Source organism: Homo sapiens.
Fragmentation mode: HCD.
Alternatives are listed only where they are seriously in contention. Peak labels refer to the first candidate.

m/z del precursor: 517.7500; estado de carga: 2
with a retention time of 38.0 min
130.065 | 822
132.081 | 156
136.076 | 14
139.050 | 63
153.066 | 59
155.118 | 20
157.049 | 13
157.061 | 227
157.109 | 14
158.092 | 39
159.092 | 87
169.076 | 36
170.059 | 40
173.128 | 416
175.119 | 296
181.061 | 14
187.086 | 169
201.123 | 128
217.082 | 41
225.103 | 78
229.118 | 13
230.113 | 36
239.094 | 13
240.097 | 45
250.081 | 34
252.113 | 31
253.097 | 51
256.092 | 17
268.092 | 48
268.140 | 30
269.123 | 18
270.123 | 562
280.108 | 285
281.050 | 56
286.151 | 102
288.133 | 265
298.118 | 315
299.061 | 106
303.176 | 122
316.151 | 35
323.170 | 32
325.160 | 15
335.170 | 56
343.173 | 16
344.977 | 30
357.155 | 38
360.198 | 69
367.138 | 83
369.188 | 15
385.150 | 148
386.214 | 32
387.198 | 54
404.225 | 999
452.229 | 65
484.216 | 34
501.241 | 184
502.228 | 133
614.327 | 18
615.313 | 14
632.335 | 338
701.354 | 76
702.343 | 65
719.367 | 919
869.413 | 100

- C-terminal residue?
  Arginine (R)

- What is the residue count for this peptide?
  Peptide length = 8 residues.

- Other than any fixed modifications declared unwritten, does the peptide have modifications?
  The answer is no.

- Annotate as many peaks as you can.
  157.109 -> y1-H2O, 158.092 -> y1-NH3, 159.092 -> imm W, 173.128 -> int. SL-CO, 175.119 -> y1, 201.123 -> int. SL, 217.082 -> int. DT, 229.118 -> int. LD, 230.113 -> int. TQ, 286.151 -> y2-NH3, 288.133 -> a2, 298.118 -> b2-H2O, 303.176 -> y2, 316.151 -> int. SLD, 385.150 -> b3-H2O, 386.214 -> y3-H2O, 387.198 -> y3-NH3, 404.225 -> y3, 501.241 -> y4-H2O, 502.228 -> y4-NH3, 614.327 -> y5-H2O, 615.313 -> y5-NH3, 632.335 -> y5, 701.354 -> y6-H2O, 702.343 -> y6-NH3, 719.367 -> y6

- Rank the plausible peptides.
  {"EWSLDTQR": "near certain, 99%"}

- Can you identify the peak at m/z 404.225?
  m/z 404.225 corresponds to y3, i.e. the last 3 residues (TQR), charge 1+.